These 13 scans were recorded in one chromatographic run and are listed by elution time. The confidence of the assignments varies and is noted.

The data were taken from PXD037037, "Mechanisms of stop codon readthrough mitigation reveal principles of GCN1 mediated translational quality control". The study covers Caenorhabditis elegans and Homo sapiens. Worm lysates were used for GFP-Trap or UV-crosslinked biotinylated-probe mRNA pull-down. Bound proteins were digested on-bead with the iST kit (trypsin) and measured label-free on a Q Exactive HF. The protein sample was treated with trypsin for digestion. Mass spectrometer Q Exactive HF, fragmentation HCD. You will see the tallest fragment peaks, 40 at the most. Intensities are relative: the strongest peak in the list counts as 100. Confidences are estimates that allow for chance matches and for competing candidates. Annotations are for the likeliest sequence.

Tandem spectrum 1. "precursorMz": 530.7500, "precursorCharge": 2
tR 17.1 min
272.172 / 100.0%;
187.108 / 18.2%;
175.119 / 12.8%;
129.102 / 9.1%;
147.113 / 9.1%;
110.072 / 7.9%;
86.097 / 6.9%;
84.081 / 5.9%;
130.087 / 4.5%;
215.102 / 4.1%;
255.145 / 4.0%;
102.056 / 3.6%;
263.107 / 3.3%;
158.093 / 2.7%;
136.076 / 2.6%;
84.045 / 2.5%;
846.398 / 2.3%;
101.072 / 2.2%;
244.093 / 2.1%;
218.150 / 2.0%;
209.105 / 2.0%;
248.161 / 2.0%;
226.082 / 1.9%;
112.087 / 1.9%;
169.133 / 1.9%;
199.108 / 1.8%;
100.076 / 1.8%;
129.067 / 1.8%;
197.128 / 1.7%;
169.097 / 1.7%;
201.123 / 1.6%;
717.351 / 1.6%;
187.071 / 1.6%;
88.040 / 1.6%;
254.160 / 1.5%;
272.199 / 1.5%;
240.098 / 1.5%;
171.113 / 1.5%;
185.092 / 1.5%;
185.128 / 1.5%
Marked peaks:
| m/z | ion |
|---|---|
| 84.045 | immonium E-H2O |
| 84.081 | immonium K-NH3 |
| 88.040 | a_1 |
| 101.072 | immonium Q |
| 102.056 | immonium E |
| 129.102 | y_1-H2O |
| 130.087 | y_1-NH3 |
| 147.113 | y_1 |
| 187.108 | a_2 |
| 201.123 | y_2-NH3 |
| 215.102 | b_2 |
| 218.150 | y_2 |
| 717.351 | y_7 |
| 846.398 | y_8 |
Best match: DVENADQAAK, probable, 90%
Calculated monoisotopic mass: 1059.4833 Da | Species: Caenorhabditis elegans | Precursor neutral mass: 1059.485 Da

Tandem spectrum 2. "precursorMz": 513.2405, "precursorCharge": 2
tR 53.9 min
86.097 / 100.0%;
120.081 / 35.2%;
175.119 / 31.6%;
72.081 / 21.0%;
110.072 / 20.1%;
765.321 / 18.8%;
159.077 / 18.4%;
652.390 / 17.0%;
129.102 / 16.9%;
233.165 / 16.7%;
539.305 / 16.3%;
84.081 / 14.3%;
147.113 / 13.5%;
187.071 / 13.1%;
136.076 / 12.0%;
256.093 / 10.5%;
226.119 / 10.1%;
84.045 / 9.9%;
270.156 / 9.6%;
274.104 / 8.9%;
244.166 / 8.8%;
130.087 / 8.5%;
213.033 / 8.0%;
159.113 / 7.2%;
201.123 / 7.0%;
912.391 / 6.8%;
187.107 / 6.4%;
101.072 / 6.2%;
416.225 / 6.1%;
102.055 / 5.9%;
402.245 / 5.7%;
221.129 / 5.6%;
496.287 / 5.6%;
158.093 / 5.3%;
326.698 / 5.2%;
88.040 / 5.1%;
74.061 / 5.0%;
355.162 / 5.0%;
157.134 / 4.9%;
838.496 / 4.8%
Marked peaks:
| m/z | ion |
|---|---|
| 74.061 | immonium T |
| 84.045 | immonium E-H2O |
| 86.097 | immonium L/I |
| 88.040 | immonium D |
| 102.055 | immonium E |
| 120.081 | immonium F |
| 158.093 | y_1-NH3 |
| 175.119 | y_1 |
| 233.165 | a_2 |
| 765.321 | y_6 |
| 912.391 | y_7 |
Best match: IFTNEMDR, probable, 90%
Calculated monoisotopic mass: 1024.4648 Da | Species: Caenorhabditis elegans | Precursor neutral mass: 1024.466 Da

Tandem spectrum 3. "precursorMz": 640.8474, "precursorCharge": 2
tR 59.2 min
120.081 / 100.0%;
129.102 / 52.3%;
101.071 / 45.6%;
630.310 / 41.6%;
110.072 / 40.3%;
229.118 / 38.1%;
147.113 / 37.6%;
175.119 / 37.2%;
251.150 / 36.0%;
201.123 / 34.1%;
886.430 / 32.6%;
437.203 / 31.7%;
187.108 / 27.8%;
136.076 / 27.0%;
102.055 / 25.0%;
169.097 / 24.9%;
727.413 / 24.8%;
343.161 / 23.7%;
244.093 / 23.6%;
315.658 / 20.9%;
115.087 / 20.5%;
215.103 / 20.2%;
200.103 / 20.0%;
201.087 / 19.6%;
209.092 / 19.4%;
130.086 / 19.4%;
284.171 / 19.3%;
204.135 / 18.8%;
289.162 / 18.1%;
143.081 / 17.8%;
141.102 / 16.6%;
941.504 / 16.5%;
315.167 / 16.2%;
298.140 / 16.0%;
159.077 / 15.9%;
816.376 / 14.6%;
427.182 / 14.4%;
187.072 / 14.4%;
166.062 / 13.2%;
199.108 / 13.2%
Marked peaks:
| m/z | ion |
|---|---|
| 101.071 | immonium Q |
| 102.055 | a_1 |
| 110.072 | immonium H |
| 129.102 | y_1-H2O |
| 130.086 | y_1-NH3 |
| 147.113 | y_1 |
| 199.108 | a_2 |
| 209.092 | b_2-H2O |
| 284.171 | y_2 |
| 437.203 | b_4-H2O |
| 727.413 | y_6 |
| 941.504 | y_8 |
Best match: EPIDVTTIQHK, probable, 90%
Calculated monoisotopic mass: 1279.6772 Da | Species: Caenorhabditis elegans | Precursor neutral mass: 1279.680 Da

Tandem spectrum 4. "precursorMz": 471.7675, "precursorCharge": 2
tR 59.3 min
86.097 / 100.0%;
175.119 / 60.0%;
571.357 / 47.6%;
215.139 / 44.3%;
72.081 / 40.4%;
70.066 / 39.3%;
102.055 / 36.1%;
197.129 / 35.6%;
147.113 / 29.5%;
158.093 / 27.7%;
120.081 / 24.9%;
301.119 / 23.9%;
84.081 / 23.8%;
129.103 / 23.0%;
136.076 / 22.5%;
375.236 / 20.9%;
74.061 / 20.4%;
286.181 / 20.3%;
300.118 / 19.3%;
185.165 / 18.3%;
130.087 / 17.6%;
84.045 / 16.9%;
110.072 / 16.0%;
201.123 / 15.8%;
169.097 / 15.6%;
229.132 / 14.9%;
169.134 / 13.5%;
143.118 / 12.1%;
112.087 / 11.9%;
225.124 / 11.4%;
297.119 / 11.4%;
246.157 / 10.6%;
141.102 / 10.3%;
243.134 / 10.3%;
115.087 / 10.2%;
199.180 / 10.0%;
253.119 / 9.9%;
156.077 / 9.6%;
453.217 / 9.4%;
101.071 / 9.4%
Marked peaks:
| m/z | ion |
|---|---|
| 70.066 | immonium P |
| 72.081 | immonium V |
| 74.061 | immonium T |
| 84.045 | immonium E-H2O |
| 86.097 | immonium L/I |
| 102.055 | a_1 |
| 112.087 | immonium R-NH3 |
| 158.093 | y_1-NH3 |
| 169.134 | PV-CO internal |
| 175.119 | y_1 |
| 197.129 | PV internal |
| 201.123 | VT internal |
| 215.139 | a_2 |
| 225.124 | b_2-H2O |
| 243.134 | b_2 |
| 286.181 | y_5++ |
| 375.236 | y_3 |
| 571.357 | y_5 |
Best match: ELEPVTVR, probable, 90%
Calculated monoisotopic mass: 941.5182 Da | Species: Caenorhabditis elegans | Precursor neutral mass: 941.520 Da

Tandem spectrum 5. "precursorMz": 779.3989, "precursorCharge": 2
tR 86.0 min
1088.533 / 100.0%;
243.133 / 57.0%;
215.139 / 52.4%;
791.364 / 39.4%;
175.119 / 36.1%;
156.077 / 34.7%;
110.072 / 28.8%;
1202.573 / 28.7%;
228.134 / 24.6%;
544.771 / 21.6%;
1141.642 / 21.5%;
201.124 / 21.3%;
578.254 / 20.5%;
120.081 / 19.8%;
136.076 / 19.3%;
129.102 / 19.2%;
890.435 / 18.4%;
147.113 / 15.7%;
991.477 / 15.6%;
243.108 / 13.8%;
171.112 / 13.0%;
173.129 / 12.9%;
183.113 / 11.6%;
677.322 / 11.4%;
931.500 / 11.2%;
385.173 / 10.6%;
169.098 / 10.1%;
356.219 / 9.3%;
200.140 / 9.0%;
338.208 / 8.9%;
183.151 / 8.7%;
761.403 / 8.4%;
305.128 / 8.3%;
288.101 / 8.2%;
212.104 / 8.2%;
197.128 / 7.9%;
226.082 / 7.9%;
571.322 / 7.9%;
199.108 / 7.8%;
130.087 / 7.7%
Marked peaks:
| m/z | ion |
|---|---|
| 171.112 | PT-CO internal |
| 173.129 | TV-CO internal |
| 175.119 | y_1 |
| 183.113 | TV-H2O internal |
| 199.108 | PT internal |
| 200.140 | LN-CO internal |
| 201.124 | TV internal |
| 212.104 | NP internal |
| 215.139 | a_2 |
| 228.134 | LN internal |
| 243.133 | b_2 |
| 338.208 | b_3-H2O |
| 356.219 | b_3 |
| 544.771 | y_10++ |
| 578.254 | y_5 |
| 677.322 | y_6 |
| 791.364 | y_7 |
| 890.435 | y_8 |
| 991.477 | y_9 |
| 1088.533 | y_10 |
| 1202.573 | y_11 |
Best match: ELLNPTVNVSSNDR, secure, 99%
Calculated monoisotopic mass: 1556.7794 Da | Species: Caenorhabditis elegans | Precursor neutral mass: 1556.783 Da

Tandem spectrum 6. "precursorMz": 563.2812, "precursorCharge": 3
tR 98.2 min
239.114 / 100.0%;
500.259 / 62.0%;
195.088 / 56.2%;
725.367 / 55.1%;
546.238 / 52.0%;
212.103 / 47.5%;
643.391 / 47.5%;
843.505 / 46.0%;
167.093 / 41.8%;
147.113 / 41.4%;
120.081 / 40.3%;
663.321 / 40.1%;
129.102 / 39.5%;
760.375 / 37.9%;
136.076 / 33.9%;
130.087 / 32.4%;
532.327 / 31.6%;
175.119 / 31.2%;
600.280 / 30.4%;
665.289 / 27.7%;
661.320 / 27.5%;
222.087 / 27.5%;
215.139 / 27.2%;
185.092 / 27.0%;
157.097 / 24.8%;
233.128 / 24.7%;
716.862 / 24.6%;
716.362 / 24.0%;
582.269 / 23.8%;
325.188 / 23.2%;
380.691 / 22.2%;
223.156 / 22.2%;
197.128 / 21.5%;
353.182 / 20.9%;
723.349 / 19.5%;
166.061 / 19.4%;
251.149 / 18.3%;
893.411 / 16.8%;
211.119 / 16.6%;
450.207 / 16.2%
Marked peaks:
| m/z | ion |
|---|---|
| 120.081 | immonium F |
| 175.119 | y_1 |
| 215.139 | a_2 |
| 380.691 | y_6-NH3++ |
| 532.327 | y_4 |
| 723.349 | y_12++ |
| 760.375 | y_6-NH3 |
| 893.411 | b_8-H2O |
Best match: ELGDRPENMNPLFR, uncertain, 60%
Precursor neutral mass: 1686.822 Da

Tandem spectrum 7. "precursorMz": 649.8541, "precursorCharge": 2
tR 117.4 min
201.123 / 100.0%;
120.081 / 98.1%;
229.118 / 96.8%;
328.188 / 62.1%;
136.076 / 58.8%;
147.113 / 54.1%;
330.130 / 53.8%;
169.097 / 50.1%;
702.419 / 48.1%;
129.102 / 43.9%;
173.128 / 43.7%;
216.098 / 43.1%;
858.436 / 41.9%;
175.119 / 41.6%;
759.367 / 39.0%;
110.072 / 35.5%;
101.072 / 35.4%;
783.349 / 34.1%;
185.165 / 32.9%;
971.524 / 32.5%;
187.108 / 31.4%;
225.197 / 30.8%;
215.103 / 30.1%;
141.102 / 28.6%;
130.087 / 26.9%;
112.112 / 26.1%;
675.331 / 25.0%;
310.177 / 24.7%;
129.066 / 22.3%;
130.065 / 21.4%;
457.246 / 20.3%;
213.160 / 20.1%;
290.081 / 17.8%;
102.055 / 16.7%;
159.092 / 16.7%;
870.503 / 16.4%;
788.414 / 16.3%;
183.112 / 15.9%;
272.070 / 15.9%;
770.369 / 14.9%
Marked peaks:
| m/z | ion |
|---|---|
| 120.081 | immonium F |
| 129.102 | y_1-H2O |
| 130.087 | y_1-NH3 |
| 136.076 | immonium Y |
| 147.113 | y_1 |
| 185.165 | VL-CO internal |
| 187.108 | DV-CO internal |
| 201.123 | a_2 |
| 213.160 | VL internal |
| 215.103 | DV internal |
| 229.118 | b_2 |
| 310.177 | y_2 |
| 328.188 | b_3 |
| 457.246 | y_3 |
| 759.367 | y_6 |
| 858.436 | y_7 |
| 971.524 | y_8 |
Best match: IDVLVNSTFYK, secure, 99%
Calculated monoisotopic mass: 1297.6918 Da | Species: Caenorhabditis elegans | Precursor neutral mass: 1297.694 Da

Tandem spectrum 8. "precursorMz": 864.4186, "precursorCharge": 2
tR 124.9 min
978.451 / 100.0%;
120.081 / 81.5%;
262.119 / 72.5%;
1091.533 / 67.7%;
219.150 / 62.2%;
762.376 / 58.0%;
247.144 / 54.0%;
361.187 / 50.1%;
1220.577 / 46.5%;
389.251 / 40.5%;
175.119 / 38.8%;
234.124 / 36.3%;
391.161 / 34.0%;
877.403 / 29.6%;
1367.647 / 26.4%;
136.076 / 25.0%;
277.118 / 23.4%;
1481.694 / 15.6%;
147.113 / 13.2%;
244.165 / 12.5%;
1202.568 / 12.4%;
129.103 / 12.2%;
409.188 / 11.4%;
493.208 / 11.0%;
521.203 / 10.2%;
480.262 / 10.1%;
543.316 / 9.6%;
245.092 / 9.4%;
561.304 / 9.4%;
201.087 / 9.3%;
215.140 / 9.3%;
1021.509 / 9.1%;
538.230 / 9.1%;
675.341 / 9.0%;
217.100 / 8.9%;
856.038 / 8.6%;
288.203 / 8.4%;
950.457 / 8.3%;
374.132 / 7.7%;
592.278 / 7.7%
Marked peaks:
| m/z | ion |
|---|---|
| 120.081 | immonium F |
| 175.119 | y_1 |
| 215.140 | IT internal |
| 219.150 | a_2 |
| 234.124 | FN-CO internal |
| 247.144 | b_2 |
| 262.119 | FN internal |
| 277.118 | FE internal |
| 288.203 | y_2 |
| 361.187 | b_3 |
| 374.132 | DSNG internal |
| 389.251 | y_3 |
| 391.161 | NFE internal |
| 409.188 | FNF internal |
| 538.230 | FNFE internal |
| 561.304 | y_5 |
| 675.341 | y_6 |
| 762.376 | y_7 |
| 877.403 | y_8 |
| 978.451 | y_9 |
| 1091.533 | y_10 |
| 1202.568 | y_11-H2O |
| 1220.577 | y_11 |
| 1367.647 | y_12 |
| 1481.694 | y_13 |
Best match: VFNFEITDSNGDTIR, secure, 99%
Calculated monoisotopic mass: 1726.8162 Da | Species: Caenorhabditis elegans | Precursor neutral mass: 1726.823 Da

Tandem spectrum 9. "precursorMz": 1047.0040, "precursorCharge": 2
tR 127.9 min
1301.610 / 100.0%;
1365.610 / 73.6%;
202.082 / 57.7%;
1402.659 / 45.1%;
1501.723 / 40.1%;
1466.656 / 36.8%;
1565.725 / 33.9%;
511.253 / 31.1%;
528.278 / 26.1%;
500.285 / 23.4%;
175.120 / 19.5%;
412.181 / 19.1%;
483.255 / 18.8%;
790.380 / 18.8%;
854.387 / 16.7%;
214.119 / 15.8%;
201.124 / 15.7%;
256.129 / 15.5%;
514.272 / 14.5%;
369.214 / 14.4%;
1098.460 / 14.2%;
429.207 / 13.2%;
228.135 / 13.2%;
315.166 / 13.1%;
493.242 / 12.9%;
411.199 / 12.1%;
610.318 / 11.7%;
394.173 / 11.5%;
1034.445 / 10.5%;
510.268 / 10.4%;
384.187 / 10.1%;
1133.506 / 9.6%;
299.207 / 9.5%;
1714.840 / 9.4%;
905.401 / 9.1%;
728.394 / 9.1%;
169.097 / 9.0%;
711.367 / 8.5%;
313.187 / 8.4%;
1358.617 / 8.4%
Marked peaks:
| m/z | ion |
|---|---|
| 169.097 | PA internal |
| 175.120 | y_1 |
| 201.124 | VT internal |
| 202.082 | b_2 |
| 214.119 | GGV internal |
| 228.135 | NI internal |
| 313.187 | GGVV internal |
| 315.166 | b_3 |
| 369.214 | VTPA internal |
| 411.199 | b_5-H2O |
| 412.181 | b_5-NH3 |
| 429.207 | b_5 |
| 500.285 | a_6 |
| 510.268 | b_6-H2O |
| 511.253 | b_6-NH3 |
| 514.272 | y_5-CH4SO |
| 528.278 | b_6 |
| 610.318 | b_7-NH3 |
| 711.367 | b_8-NH3 |
| 728.394 | b_8 |
| 790.380 | y_7-CH4SO |
| 854.387 | y_7 |
| 1098.460 | y_9 |
| 1301.610 | y_12-CH4SO |
| 1365.610 | y_12 |
| 1402.659 | y_13-CH4SO |
| 1466.656 | y_13 |
| 1501.723 | y_14-CH4SO |
| 1565.725 | y_14 |
| 1714.840 | y_17-CH4SO |
Best match: SNIGGVVTPAVEDFEGM[+15.9949]AQR, probable, 90%
Calculated monoisotopic mass: 2091.9895 Da | Species: Caenorhabditis elegans | Precursor neutral mass: 2091.993 Da

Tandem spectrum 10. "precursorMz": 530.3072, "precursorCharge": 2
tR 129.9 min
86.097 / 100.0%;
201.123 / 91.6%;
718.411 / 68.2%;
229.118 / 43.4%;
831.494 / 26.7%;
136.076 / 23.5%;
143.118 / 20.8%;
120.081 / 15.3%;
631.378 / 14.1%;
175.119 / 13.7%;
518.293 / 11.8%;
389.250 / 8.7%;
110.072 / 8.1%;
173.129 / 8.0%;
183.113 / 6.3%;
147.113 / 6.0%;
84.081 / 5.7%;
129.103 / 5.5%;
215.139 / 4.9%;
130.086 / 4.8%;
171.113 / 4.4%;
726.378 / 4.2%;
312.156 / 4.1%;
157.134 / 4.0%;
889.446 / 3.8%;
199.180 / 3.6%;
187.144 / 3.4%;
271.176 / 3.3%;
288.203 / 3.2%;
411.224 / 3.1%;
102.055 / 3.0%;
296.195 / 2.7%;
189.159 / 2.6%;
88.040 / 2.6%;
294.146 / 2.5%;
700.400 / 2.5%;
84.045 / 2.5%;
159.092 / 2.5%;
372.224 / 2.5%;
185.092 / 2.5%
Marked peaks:
| m/z | ion |
|---|---|
| 84.045 | immonium E-H2O |
| 86.097 | immonium L/I |
| 88.040 | a_1 |
| 102.055 | immonium E |
| 175.119 | y_1 |
| 187.144 | TL-CO internal |
| 201.123 | a_2 |
| 215.139 | TL internal |
| 229.118 | b_2 |
| 271.176 | y_2-NH3 |
| 288.203 | y_2 |
| 372.224 | y_3-NH3 |
| 389.250 | y_3 |
| 411.224 | b_4-H2O |
| 518.293 | y_4 |
| 631.378 | y_5 |
| 700.400 | y_6-H2O |
| 718.411 | y_6 |
| 831.494 | y_7 |
Best match: DLISLETLR, secure, 99%
Calculated monoisotopic mass: 1058.5972 Da | Species: Caenorhabditis elegans | Precursor neutral mass: 1058.600 Da

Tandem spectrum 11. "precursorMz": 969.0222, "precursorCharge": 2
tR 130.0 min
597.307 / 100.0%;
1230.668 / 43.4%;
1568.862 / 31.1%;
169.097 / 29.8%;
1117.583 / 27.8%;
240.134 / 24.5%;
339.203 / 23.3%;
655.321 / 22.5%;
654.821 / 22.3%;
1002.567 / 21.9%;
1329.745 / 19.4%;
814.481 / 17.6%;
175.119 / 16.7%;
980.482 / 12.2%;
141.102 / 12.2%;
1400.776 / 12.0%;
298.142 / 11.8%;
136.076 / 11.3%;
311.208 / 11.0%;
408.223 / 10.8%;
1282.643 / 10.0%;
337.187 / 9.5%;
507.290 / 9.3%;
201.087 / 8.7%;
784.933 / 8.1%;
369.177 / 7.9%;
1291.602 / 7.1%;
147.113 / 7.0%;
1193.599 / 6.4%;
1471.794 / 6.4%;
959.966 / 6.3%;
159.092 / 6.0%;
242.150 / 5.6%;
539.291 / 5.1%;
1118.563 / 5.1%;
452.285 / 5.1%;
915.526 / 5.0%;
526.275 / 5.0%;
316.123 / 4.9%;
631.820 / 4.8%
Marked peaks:
| m/z | ion |
|---|---|
| 175.119 | y_1 |
| 201.087 | b_2 |
| 240.134 | APA internal |
| 242.150 | AAV internal |
| 298.142 | b_3 |
| 337.187 | PAPA internal |
| 339.203 | PAAV internal |
| 369.177 | b_4 |
| 408.223 | PAPAA internal |
| 452.285 | PAAVI internal |
| 507.290 | PAPAAV internal |
| 784.933 | y_15++ |
| 814.481 | y_7 |
| 915.526 | y_8 |
| 1002.567 | y_9 |
| 1117.583 | y_10 |
| 1230.668 | y_11 |
| 1329.745 | y_12 |
| 1400.776 | y_13 |
| 1568.862 | y_15 |
Best match: AEPAPAAVIDSTPTQLSLR, secure, 99%
Calculated monoisotopic mass: 1936.0266 Da | Species: Caenorhabditis elegans | Precursor neutral mass: 1936.030 Da

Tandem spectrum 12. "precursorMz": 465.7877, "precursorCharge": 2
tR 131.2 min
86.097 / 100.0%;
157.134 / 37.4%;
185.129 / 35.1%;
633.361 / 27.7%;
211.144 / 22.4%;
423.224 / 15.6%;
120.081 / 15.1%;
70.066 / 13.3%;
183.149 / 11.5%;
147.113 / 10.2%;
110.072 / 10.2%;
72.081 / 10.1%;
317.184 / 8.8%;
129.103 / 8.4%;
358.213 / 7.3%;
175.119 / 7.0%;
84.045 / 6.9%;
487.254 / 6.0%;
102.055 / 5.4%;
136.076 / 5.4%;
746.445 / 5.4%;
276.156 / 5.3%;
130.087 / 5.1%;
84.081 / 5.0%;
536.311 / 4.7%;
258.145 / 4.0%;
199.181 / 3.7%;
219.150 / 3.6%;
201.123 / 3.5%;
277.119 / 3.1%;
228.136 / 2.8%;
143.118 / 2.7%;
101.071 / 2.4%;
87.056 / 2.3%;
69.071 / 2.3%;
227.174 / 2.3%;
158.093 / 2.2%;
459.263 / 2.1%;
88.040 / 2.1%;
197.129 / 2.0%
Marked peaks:
| m/z | ion |
|---|---|
| 70.066 | immonium P |
| 84.045 | immonium E-H2O |
| 84.081 | immonium K-NH3 |
| 86.097 | immonium L/I |
| 102.055 | immonium E |
| 120.081 | immonium F |
| 129.103 | y_1-H2O |
| 130.087 | y_1-NH3 |
| 147.113 | y_1 |
| 157.134 | a_2 |
| 183.149 | IP-CO internal |
| 185.129 | b_2 |
| 199.181 | LI-CO internal |
| 211.144 | IP internal |
| 227.174 | LI internal |
| 258.145 | y_2-H2O |
| 276.156 | y_2 |
| 277.119 | FE internal |
| 317.184 | y_5++ |
| 358.213 | PLF internal |
| 423.224 | y_3 |
| 487.254 | PLFE internal |
| 536.311 | y_4 |
| 633.361 | y_5 |
| 746.445 | y_6 |
Best match: ALIPLFEK, secure, 99%
Calculated monoisotopic mass: 929.5586 Da | Species: Caenorhabditis elegans | Precursor neutral mass: 929.561 Da

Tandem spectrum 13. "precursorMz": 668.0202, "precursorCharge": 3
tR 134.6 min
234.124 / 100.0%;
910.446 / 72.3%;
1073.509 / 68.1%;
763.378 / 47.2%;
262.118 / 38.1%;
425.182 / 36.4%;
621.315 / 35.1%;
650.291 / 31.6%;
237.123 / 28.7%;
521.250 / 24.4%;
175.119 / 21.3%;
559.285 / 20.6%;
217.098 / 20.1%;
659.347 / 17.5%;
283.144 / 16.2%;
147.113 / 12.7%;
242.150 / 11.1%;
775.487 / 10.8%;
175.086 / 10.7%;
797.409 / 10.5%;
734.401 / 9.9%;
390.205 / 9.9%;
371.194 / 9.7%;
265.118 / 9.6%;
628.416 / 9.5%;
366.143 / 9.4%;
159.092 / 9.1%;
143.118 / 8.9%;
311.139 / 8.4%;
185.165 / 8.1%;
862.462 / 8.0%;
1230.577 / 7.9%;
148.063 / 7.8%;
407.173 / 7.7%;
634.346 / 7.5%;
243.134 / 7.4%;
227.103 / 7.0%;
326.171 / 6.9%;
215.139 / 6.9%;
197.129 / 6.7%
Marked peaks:
| m/z | ion |
|---|---|
| 147.113 | y_1 |
| 390.205 | y_7-H2O++ |
| 634.346 | y_6 |
| 797.409 | y_7 |
Best match: QHNFPALVGLQYATESVK, uncertain, 60%
Precursor neutral mass: 2001.039 Da